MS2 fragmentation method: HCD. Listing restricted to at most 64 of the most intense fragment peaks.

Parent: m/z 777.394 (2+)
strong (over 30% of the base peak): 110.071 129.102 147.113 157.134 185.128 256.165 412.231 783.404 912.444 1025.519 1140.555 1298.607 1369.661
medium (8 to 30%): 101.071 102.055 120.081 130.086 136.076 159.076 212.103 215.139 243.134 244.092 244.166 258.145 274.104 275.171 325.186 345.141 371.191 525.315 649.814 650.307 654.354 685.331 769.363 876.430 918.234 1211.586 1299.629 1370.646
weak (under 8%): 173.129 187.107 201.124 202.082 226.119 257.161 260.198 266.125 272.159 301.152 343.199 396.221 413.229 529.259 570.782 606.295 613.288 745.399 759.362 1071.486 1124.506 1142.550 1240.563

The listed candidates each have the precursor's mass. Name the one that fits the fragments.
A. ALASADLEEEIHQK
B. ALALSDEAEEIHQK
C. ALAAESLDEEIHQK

The answer is A. Count of matched b and y ions: 21 for A, 13 for B and 13 for C.

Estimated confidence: 99%
Ions assigned: Q immonium = 101.07, E immonium = 102.06, H immonium = 110.07, y1-H2O+ = 129.10, y1-NH3+ = 130.09, y1+ = 147.11, a2+ = 157.13, AS internal = 159.08, b2+ = 185.13, LE-CO internal = 215.14, LE internal = 243.13, b3+ = 256.17, y2-H2O+ = 257.16, y2-NH3+ = 258.15, HQ internal = 266.13, LAS internal = 272.16, SAD internal = 274.10, y2+ = 275.17, b4-H2O+ = 325.19, b4+ = 343.20, ASAD internal = 345.14, b5-H2O+ = 396.22, y3+ = 412.23, y4+ = 525.32, b6+ = 529.26, y9++ = 570.78, y10++ = 606.30, y11++ = 649.81, y5+ = 654.35, y12++ = 685.33, y6+ = 783.40, y7+ = 912.44, y8+ = 1025.52, y9+ = 1140.56, b11+ = 1142.55, y10+ = 1211.59, y11+ = 1298.61, y12+ = 1369.66